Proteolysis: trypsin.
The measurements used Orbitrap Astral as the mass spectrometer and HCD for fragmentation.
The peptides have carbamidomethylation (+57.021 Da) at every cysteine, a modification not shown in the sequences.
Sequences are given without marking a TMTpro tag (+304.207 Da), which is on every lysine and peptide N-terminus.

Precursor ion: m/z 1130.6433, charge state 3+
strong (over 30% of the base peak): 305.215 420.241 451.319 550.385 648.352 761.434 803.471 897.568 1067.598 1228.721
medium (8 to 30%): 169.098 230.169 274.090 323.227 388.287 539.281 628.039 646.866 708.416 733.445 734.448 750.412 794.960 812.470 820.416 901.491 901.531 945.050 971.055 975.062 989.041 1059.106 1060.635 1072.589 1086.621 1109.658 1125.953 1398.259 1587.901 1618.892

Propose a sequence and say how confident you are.
DVEIPLDSKPVSSWPAYFSIVK
Confidence: firm, 99%

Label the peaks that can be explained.
ion	m/z
internal-PA	169.10
whole tag	305.22
b1	420.24
y1	451.32
y2	550.39
b3	648.35
a4	733.45
b4	761.43
b9-NH3++	794.96
b9++	803.47
y5	897.57
b11++	901.53
b12++	945.05
y6	1060.64
b14-H2O++	1072.59
y8	1228.72

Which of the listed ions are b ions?
b1, b3, b4, b9, b11 and b12.

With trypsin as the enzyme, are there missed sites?
No missed cleavages.

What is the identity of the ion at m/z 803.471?
The peak at m/z 803.471 is b9++: the first 9 residues (DVEIPLDSK), charge 2+.

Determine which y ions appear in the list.
y1, y2, y5, y6 and y8.